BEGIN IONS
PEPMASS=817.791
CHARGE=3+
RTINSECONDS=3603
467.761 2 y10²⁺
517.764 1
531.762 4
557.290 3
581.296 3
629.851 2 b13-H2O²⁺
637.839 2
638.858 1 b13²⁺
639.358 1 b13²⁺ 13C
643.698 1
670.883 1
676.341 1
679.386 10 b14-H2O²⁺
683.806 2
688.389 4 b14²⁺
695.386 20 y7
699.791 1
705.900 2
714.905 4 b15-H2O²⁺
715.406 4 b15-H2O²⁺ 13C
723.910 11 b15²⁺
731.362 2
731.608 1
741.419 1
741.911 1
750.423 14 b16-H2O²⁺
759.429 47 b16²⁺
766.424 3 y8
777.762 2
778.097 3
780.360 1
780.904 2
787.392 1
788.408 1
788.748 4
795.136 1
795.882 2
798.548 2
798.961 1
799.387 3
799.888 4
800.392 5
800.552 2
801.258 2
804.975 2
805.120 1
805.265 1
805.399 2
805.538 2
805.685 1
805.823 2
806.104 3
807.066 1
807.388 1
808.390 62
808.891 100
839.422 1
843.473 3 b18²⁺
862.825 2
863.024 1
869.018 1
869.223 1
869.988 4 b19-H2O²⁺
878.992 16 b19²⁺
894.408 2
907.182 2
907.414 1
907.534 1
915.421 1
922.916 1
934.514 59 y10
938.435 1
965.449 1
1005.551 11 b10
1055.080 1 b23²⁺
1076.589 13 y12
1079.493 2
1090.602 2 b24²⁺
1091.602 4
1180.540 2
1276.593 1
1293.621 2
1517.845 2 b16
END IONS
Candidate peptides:
  PRQPPASVATLASVAAPAAPPASAPR, 90%
Formula: C108H179N33O32
Bonds covered: 9 of 25
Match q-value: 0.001
From protein: Splicing factor, arginine/serine-rich 19 (Scaf1, Q5U4C3)
Location: 408-433
Precursor neutral mass: 2450.351 Da
Stretches of unproven order: P1-T10, L11-S13, P17-A18, P20-S23, P25-R26

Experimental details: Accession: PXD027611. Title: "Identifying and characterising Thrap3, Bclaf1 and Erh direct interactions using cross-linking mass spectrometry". Sample organism: Mus musculus. Cleavage enzyme: trypsin. How were the spectra acquired? On Orbitrap Fusion Lumos, using CID.